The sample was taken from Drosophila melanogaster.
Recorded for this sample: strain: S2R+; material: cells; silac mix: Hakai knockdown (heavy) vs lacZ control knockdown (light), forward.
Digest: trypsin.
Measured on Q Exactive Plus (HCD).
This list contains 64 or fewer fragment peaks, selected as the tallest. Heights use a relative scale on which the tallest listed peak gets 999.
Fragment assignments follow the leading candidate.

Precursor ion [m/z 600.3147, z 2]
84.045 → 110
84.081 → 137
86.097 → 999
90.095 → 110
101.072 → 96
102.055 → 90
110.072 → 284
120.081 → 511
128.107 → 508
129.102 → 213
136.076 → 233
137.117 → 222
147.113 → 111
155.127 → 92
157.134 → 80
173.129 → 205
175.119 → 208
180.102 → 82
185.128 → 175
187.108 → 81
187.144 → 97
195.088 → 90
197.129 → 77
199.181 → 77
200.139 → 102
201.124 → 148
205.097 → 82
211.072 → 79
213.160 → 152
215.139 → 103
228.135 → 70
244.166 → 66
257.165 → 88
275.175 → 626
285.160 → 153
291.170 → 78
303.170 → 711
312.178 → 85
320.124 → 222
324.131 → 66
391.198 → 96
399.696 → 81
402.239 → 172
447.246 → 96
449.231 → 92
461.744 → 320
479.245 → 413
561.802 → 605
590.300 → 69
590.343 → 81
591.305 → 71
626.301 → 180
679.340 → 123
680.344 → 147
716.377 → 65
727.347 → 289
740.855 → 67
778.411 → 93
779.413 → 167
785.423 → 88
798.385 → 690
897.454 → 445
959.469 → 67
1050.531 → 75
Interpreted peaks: 175.119 = y(1) +R, 312.178 = y(2) +H, 626.301 = y(5) +GQE, 727.347 = y(6) +T, 798.385 = y(7) +A, 399.696 = y(7)++, 897.454 = y(8) +V, 449.231 = y(8)++, 303.170 = b(2) +(ac)-LF, 402.239 = b(3) +V, 285.160 = b(2)-H2O, 128.107 = a(1), 275.175 = a(2), 591.305 = parent-H2O++, 84.045 = imm(E-H2O), 86.097 = imm(L/I), 101.072 = imm(Q), 102.055 = imm(E), 110.072 = imm(H), 120.081 = imm(F)
Leading candidate: (ac)-LFVATGQEHR (45%)
Observed mass: 1198.615 Da